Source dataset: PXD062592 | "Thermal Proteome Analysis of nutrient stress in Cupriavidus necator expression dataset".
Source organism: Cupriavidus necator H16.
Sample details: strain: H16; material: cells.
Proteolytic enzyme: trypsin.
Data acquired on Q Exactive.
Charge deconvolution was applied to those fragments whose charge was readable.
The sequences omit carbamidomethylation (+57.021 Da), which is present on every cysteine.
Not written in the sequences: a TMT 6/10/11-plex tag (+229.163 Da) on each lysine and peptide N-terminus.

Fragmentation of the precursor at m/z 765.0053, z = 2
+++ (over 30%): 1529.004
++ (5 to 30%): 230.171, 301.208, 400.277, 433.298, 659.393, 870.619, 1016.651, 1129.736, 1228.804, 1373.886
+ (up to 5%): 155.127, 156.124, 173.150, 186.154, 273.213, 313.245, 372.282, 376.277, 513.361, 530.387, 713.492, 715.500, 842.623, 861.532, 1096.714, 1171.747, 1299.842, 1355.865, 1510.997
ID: AVLKPEGK (confidence 0.99)
Molecular formula: C62[13C]12H128N13[15N]3O17
Mass error: +0.2 ppm
Cleavages seen: 6 of 7
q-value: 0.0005
Measured neutral mass: 1527.996 Da
Stretches of unproven order: P5-E6
Fragment ions:
  1529.004 precursor
  230.171 whole tag
  659.393 y4
  870.619 b4
  301.208 b1
  400.277 b2
  1016.651 y5
  1228.804 y7
  433.298 y2
  1129.736 y6
  513.361 b3
  842.623 a4
  1096.714 b6
  273.213 a1
  372.282 a2
  376.277 y1